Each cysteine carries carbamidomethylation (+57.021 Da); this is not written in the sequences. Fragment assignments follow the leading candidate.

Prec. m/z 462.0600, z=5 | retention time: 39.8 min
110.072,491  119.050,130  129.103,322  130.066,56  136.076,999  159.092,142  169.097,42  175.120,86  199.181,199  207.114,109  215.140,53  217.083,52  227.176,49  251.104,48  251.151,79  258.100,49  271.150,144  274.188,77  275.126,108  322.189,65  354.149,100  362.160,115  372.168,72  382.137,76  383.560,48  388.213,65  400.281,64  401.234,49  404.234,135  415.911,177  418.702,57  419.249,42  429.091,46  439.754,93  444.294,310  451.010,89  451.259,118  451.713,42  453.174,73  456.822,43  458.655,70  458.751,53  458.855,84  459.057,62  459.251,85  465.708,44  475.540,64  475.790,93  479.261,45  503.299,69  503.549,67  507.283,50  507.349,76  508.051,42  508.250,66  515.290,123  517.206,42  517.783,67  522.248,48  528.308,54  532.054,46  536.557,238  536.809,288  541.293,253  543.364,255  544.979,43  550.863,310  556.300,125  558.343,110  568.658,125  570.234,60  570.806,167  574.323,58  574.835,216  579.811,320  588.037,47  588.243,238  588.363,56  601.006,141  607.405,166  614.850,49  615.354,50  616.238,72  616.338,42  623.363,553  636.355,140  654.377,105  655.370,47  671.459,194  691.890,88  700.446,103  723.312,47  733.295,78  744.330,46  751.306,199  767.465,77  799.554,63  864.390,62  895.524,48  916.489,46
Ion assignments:
- y1, 175.120
- y2, 274.188
- y4, 444.294
- y5, 543.364
- y6, 671.459
- y7, 799.554
- y7^2+, 400.281
- y8^2+, 456.822
- y9^2+, 507.349
- y10^2+, 550.863
- y11^2+, 607.405
- y12^2+, 700.446
- y15^3+, 588.037
- b5, 616.238
- a2, 251.104
- a5, 588.243
- precursor-17^5+, 458.655
- int HAY, 372.168
- int DEH, 382.137
- int DEHA, 453.174
- Imm-H, 110.072
- Imm-Y, 136.076
- Imm-W, 159.092
- precursor-17^5+ 13C, 458.855
- precursor-17^5+ 13C2, 459.057
Best hit: YDEHAYKWLSTLKKVGIVR
Estimated confidence: 99%
Modifications: none
Share of listed intensity explained: 36%
Source protein: Gamma-butyrobetaine dioxygenase (BBOX1, O75936)
Residues: 133-151
Taxon: Homo sapiens
Neutral mass: 2305.264 Da

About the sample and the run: Sampled organism(s): Homo sapiens. The protease here was trypsin. The technique used to fragment the peptides was HCD.